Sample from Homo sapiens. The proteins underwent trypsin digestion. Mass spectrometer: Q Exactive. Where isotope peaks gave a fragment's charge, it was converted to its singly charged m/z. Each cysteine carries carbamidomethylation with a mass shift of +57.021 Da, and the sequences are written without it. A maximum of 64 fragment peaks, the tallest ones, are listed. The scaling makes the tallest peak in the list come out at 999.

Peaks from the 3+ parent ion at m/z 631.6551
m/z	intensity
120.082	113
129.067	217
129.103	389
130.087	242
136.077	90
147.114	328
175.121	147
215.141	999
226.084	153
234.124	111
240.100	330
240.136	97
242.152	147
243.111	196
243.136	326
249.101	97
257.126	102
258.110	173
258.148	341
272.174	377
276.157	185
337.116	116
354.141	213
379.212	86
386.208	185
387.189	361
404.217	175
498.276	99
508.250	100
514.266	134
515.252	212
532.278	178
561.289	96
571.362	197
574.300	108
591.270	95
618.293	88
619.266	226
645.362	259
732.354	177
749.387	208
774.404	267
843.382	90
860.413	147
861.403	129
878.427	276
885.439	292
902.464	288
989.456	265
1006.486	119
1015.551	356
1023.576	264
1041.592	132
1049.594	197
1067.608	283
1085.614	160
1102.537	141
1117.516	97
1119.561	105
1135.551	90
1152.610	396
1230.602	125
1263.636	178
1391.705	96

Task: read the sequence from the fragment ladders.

Precursor m/z = 631.6551, charge = 3+, neutral mass = 1891.943 Da.

y series, read from the C-terminus, beginning at water plus a proton (19.018):
y1 147.114: +128.096 = K
y2 276.157: +129.043 = E
y3 404.217: +128.060 = Q
y4 532.278: +128.061 = Q
y5 645.362: +113.084 = L/I
y6 774.404: +129.042 = E
y7 902.464: +128.060 = Q
y8 1015.551: +113.087 = L/I
y9 1152.610: +137.059 = H
MH+ minus the last y ion: 740.34 = a gap, left open

Here is the b series, read from the N-terminus and starting from a proton (1.007):
b2 243.136: +242.129 = a gap consistent with E + L/I, or K + N
b 878.427: +635.291 = a gap, left open
b 1119.561: +241.134 = a gap consistent with L/I + Q

Between the cleavages of b 243.136 and y 1152.610, by the precursor mass: 498.21 = a gap, left open

That gives <242.129><498.21>HLQELQQEK; these steps do not settle the rest. I and L are not distinguished.

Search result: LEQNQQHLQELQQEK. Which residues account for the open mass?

- LE: calculated 242.127, observed 242.129
- QNQQ: calculated 498.219, observed 498.21
Its calculated mass is 1891.939 Da, and the precursor gives 1891.943.

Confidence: 0.99
Peak annotations: y1 (147.11); y2 (276.16); y3 (404.22); y4 (532.28); y5 (645.36); y6 (774.40); y7 (902.46); y8 (1015.55); y9 (1152.61); b2 (243.14); b7 (878.43); b9 (1119.56); y1-H2O (129.10); y1-NH3 (130.09); y2-H2O (258.15); y3-H2O (386.21); y3-NH3 (387.19); y4-H2O (514.27); y4-NH3 (515.25); y7-NH3 (885.44); y10-NH3 (1263.64); y11-NH3 (1391.71); b7-H2O (860.41); b9-NH3 (1102.54); b10-H2O (1230.60); a2 (215.14); int. EQ-H2O (240.10); int. LQ (242.15); int. QN (243.11); int. QQ (257.13); int. EQ (258.11); int. QHL (379.21)